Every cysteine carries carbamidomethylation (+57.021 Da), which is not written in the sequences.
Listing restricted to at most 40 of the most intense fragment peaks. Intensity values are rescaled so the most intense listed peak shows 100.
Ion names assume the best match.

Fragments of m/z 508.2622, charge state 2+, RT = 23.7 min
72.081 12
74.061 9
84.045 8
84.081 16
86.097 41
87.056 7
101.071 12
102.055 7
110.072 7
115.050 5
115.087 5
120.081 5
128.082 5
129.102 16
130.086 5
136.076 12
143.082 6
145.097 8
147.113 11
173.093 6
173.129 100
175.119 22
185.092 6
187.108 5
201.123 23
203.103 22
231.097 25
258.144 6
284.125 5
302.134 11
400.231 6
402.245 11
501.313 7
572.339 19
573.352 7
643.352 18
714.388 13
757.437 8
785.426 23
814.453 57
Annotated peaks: 74.061 = a1+, 84.045 = immonium E-H2O, 101.071 = immonium Q, 102.055 = immonium E, 175.119 = y1+, 203.103 = a2+, 231.097 = b2+, 284.125 = b3-H2O+, 302.134 = b3+, 400.231 = y3+, 643.352 = y6+, 714.388 = y7+, 785.426 = y8+
Shortlist:
  TEAAAATPQR - firm, 99%
Modified residues: none
Formula: C41H70N14O16
Matched intensity: 30%
Bonds covered: 5 of 9
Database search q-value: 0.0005
From protein: BAG family molecular chaperone regulator 3 (Bag3, Q9JLV1)
Residues: 126-135
Organism: Mus musculus
Neutral mass: 1014.510 Da
Probable co-eluting peptide: SLGGQAVQVR, 2+, precursor 507.79. Ions: 201.123 = b2+, 258.144 = b3+, 402.245 = y3+, 501.313 = y4+, 814.453 = y8+

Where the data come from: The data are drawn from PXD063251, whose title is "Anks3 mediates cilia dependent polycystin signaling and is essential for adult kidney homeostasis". Sample species: Mus musculus. Sample conditions: strain: Pkd1 flox/flox; Pax8rtTA; TetOCre; material: primary kidney cell culture; extract: anti-Anks3 immunoprecipitate, 75 kDa gel band. Peptides were generated by digestion with trypsin. Mass spectrometer: Q Exactive Plus.